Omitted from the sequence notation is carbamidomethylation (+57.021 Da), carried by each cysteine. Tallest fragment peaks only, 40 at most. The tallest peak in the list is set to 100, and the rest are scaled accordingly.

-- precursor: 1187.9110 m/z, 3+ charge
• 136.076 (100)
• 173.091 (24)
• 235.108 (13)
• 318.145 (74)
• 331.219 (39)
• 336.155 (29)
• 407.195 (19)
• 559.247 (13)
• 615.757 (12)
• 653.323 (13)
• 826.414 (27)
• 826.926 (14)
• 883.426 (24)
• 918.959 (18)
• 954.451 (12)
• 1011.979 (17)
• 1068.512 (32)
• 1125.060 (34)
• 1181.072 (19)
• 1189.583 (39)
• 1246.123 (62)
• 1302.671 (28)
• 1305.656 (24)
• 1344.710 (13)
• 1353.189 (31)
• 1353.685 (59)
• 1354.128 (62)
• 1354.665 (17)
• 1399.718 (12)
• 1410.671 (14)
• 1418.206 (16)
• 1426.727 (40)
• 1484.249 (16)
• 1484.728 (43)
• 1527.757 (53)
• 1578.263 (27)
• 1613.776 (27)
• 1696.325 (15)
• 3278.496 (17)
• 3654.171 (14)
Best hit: ATYATSDFTLLELNNAANPAFNLFWAGW[Oxidation]DRR, probability 35%; alternatively ATYATSDFTLLELNNAANPAFNLFW[Oxidation]AGWDRR, probability 35%; alternatively ATYATSDFTLLELNNAANP[Oxidation]AFNLFWAGWDRR, probability 5%
Localization is not certain.
Observed mass: 3560.711 Da
What each peak is for the leading candidate:
• 136.076 (100) <imm Y>
• 173.091 (24) <b2+>
• 235.108 (13) <int YA>
• 318.145 (74) <b3-H2O+>
• 331.219 (39) <y2+>
• 336.155 (29) <b3+>
• 407.195 (19) <b4+>
• 559.247 (13) <?>
• 615.757 (12) <?>
• 653.323 (13) <?>
• 826.414 (27) <y13++>
• 826.926 (14) <?>
• 883.426 (24) <y14++>
• 918.959 (18) <y15++>
• 954.451 (12) <y16++>
• 1011.979 (17) <?>
• 1068.512 (32) <y18++>
• 1125.060 (34) <y19++>
• 1181.072 (19) <y20-NH3++>
• 1189.583 (39) <y20++>
• 1246.123 (62) <y21++>
• 1302.671 (28) <y22++>
• 1305.656 (24) <?>
• 1344.710 (13) <?>
• 1353.189 (31) <y23++>
• 1353.685 (59) <y23++ 13C>
• 1354.128 (62) <?>
• 1354.665 (17) <?>
• 1399.718 (12) <?>
• 1410.671 (14) <?>
• 1418.206 (16) <y24-NH3++>
• 1426.727 (40) <b13+>
• 1484.249 (16) <y25++>
• 1484.728 (43) <?>
• 1527.757 (53) <y26++>
• 1578.263 (27) <y27++>
• 1613.776 (27) <y28++>
• 1696.325 (15) <?>
• 3278.496 (17) <?>
• 3654.171 (14) <?>

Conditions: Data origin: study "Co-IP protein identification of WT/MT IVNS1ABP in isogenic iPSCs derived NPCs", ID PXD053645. Source organism: Homo sapiens. Sample conditions: material: iPSC-derived neural progenitor cells; extract: IVNS1ABP antibody co-immunoprecipitation. The digestion used trypsin. Tandem mass spectra were obtained on LTQ Orbitrap Elite by means of HCD fragmentation.